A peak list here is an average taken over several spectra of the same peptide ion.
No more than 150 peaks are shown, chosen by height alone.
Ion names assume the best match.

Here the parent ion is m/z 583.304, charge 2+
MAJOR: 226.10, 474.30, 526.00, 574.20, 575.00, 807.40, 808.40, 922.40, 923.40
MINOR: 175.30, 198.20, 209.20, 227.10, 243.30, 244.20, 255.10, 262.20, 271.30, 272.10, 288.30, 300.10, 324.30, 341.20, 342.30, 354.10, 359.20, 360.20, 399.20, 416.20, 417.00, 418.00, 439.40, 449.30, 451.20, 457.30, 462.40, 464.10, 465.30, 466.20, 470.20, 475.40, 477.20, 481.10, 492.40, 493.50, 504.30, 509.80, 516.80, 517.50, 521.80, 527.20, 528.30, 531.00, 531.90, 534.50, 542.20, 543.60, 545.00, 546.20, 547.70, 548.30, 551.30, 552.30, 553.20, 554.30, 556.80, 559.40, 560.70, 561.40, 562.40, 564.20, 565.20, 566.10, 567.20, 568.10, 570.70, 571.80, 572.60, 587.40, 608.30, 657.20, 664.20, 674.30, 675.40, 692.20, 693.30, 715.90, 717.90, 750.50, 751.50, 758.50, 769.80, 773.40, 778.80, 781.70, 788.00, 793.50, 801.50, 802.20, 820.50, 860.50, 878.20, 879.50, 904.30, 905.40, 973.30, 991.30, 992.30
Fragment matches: b2-H2O = 226.10, b2 = 244.20, y2 = 288.30, b3-H2O = 341.20, b3 = 359.20, b3 iso1 = 360.20, b4-NH3 = 399.20, b4 = 416.20, y3 = 474.30, y3 iso1 = 475.40, y8++ = 526.00, parent-H2O++ = 574.20, y4 = 587.40, b6-H2O = 674.30, b6 = 692.20, b6 iso1 = 693.30, y5 = 750.50, y5 iso1 = 751.50, y6 = 807.40, y6 iso1 = 808.40, y7 = 922.40, y7 iso1 = 923.40, b8 = 991.30, b8 iso1 = 992.30
Rank 1: DKDGYIWIR
Certainty: firm
Elemental formula: C54H80N14O15
Calculated mass: 1164.5928 Da
Explained intensity: 61%
Cleavages seen: 8 of 8
Protein: Probable acetyl-coenzyme A synthetase (SPCC191.02c, P78773)
Taxon: Schizosaccharomyces pombe
Residues whose order the peaks leave open: none

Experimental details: Species: Schizosaccharomyces pombe. The fragmentation method was CID. Low-resolution MS/MS; allow 0.5 m/z on fragment masses.